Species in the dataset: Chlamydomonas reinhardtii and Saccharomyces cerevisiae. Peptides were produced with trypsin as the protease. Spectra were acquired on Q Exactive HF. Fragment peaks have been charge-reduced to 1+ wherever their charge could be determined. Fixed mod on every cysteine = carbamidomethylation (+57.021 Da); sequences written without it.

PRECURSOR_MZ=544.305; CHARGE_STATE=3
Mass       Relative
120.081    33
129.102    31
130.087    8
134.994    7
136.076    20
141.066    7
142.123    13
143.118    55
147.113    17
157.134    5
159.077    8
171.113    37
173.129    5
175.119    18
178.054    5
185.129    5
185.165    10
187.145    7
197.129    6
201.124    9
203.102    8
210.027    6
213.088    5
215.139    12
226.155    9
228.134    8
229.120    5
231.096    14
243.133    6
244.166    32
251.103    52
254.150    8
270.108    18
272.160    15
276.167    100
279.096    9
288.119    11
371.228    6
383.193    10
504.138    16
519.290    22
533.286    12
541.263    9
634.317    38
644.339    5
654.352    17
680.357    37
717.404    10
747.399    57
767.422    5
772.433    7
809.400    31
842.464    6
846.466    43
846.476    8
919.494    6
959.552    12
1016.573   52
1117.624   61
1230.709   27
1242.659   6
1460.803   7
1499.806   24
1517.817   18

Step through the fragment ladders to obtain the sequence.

The 3+ precursor ion, m/z 544.305, has neutral mass 1629.893 Da.

Series: y; read from: C-terminus; start: water plus a proton (19.018):
y1 175.119: +156.101 = R
y2 276.167: +101.048 = T
y4 519.290: +243.123 = a gap that may be D + K, or R + S (this step gives no order)
y5 634.317: +115.027 = D
y6 747.399: +113.082 = L/I
y7 846.466: +99.067 = V
y8 959.552: +113.086 = L/I
y9 1016.573: +57.021 = G
y10 1117.624: +101.051 = T
y11 1230.709: +113.085 = L/I
y13 1460.803: +230.094 = a gap that may be E + T, or M + V (this step gives no order)
y14 1517.817: +57.014 = G
From the end of the y ladder to the whole peptide (MH+): 113.08 = L/I

Stepping through the b ions from the N-terminus, beginning from a proton (1.007):
b2 171.113: +170.106 = a gap that may be A + V, or G + L/I (this step gives no order)
b3 272.160: +101.047 = T

b 272.160 plus y 1230.709 differs from the neutral mass plus two protons by 129.04 = E

The steps fix LGTELTGLVLD[243.123]TR, where a mass stands for residues that they leave open. L = Leu or Ile.

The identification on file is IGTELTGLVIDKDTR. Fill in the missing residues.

The gap of 243.123 is KD, calculated 243.122.
Whole peptide: calculated 1629.894 Da, measured 1629.893.

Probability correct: 0.99
Assignments: 175.12 (y1 +R), 276.17 (y2 +T), 519.29 (y4 +KD), 634.32 (y5 +D), 747.40 (y6 +I), 846.47 (y7 +V), 959.55 (y8 +L), 1016.57 (y9 +G), 1117.62 (y10 +T), 1230.71 (y11 +L), 1460.80 (y13 +TE), 1517.82 (y14 +G), 171.11 (b2 +IG), 272.16 (b3 +T), 1499.81 (y14-H2O), 254.15 (b3-H2O), 383.19 (b4-H2O), 654.35 (b7-H2O), 143.12 (a2), 244.17 (a3), 141.07 (int(GT-H2O)), 159.08 (int(GT)), 187.15 (int(LT-CO)), 197.13 (int(LT-H2O)), 201.12 (int(ID-CO)), 203.10 (int(TE-CO)), 213.09 (int(TE-H2O)), 215.14 (int(LT)), 229.12 (int(ID)), 231.10 (int(TE)), 243.13 (int(EL)), 270.11 (int(GTE-H2O)), 288.12 (int(GTE)), 371.23 (int(TGLV))